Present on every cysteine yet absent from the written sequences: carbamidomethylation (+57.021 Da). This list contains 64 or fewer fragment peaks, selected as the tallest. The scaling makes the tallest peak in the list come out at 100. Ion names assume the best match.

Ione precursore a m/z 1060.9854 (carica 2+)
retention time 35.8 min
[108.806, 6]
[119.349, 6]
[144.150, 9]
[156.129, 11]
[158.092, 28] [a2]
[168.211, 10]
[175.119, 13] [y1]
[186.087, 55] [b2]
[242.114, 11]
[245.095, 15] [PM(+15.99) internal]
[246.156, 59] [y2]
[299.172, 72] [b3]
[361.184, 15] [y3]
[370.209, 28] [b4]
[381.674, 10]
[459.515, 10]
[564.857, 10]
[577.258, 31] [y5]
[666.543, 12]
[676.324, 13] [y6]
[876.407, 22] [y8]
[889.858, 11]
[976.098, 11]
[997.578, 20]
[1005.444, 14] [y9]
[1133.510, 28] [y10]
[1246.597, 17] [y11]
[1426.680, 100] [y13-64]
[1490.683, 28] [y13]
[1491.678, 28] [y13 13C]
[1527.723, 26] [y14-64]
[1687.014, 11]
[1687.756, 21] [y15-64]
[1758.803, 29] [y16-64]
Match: NAIACTPM(+15.99)LQEAEVSEDAR - confident
Mods: oxidation on M8; Error: +2.3 ppm; Share of listed intensity explained: 81%; Bonds covered: 13 of 18; Residues whose order the peaks leave open: N1-A2, C5-T6, P7-M8, A12-E13, S15-E16

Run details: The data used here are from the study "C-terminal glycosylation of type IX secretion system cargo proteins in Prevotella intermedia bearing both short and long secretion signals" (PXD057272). Taxonomy: Prevotella intermedia ATCC 25611 = DSM 20706. Sample conditions: strain: ATCC 25611; medium: brain-heart infusion and tryptic soy broth with hemin, vitamin K and cysteine; time: 24 h growth. Enzyme used for proteolysis: trypsin. Source instrument: Orbitrap Fusion Lumos.